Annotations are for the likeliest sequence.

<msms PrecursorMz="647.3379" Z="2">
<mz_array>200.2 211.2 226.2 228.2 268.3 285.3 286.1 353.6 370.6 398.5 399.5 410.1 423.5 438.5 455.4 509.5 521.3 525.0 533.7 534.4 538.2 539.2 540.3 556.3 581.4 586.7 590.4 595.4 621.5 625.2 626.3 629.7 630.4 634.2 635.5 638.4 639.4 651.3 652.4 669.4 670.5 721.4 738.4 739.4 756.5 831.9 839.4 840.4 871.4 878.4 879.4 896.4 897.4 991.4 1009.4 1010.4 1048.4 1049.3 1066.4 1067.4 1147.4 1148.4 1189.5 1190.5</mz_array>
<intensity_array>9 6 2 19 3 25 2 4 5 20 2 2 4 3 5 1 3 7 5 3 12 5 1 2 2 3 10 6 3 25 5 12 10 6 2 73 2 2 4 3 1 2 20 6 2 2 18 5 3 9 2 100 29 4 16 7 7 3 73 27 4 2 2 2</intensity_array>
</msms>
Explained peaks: y4 = 538.2, y5 +S = 625.2, y6 +L = 738.4, y7 +T = 839.4, y8 +G = 896.4, y9 +L = 1009.4, y10 +G = 1066.4, y10++ = 533.7, y11++ +L = 590.4, b2 +NL = 228.2, b3 +G = 285.3, b4 +L = 398.5, b5 +G = 455.4, b6 +T = 556.3, b7 +L = 669.4, b8 +S = 756.5, b9 +D = 871.4, b11 +FE = 1147.4, y4-NH3 = 521.3, y8-H2O = 878.4, y9-H2O = 991.4, y10-H2O = 1048.4, b2-NH3 = 211.2, b3-NH3 = 268.3, b7-H2O = 651.3, b7-NH3 = 652.4, a2 = 200.2, precursor-H2O++ = 638.4, b4 M+1 = 399.5, y5 M+1 = 626.3, b7 M+1 = 670.5, y7 M+1 = 840.4, y8 M+1 = 897.4, y9 M+1 = 1010.4, y10-H2O M+1 = 1049.3, y10 M+1 = 1067.4, b11 M+1 = 1148.4
Top hit: NLGLGTLSDFEK
Probability correct: 0.99
PTMs: none
Formula: C57H92N14O20
Theoretical neutral mass: 1292.6612 Da
Error: +0.0 ppm
Taxon: Bemisia tabaci
Precursor neutral mass: 1292.661 Da
Order not shown by the fragments: F10-E11

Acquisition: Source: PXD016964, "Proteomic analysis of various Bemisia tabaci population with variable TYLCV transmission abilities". The sample originates from Bemisia tabaci. Sample details: material: whole adult insects; medium: cotton seedlings. The digest was prepared with trypsin. MS used: LTQ Orbitrap Velos. Fragment m/z values are accurate only to about 0.5.